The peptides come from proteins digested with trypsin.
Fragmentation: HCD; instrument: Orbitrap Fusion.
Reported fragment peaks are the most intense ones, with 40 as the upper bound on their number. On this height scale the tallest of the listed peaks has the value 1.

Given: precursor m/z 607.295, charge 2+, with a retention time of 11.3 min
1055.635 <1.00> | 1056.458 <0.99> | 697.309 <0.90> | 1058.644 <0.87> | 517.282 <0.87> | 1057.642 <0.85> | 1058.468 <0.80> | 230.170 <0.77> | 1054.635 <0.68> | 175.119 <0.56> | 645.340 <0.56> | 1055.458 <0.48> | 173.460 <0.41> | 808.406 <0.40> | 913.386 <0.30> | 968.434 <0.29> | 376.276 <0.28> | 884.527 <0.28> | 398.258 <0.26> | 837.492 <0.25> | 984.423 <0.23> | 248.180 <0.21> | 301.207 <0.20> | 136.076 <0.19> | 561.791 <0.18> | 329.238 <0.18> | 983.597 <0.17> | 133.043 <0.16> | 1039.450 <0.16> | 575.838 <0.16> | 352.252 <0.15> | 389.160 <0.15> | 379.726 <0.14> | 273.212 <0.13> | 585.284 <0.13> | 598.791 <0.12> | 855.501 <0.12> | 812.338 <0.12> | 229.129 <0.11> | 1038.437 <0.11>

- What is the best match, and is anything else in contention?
  (tmt)-ATDQYC(cam)AR
Estimated confidence: confident

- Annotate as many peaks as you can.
  697.309,y5
517.282,b3
230.170,intact tag
175.119,y1
645.340,b4
808.406,b5
913.386,y7
968.434,b6
301.207,b1
136.076,imm(Y)
133.043,imm(C(cam))
389.160,y3-NH3
273.212,a1
812.338,y6
229.129,y2-NH3

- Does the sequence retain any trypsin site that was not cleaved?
  None.

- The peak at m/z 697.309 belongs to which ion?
  The peak at m/z 697.309 comes from y5, that is, the last 5 residues (QYCAR), charge 1+.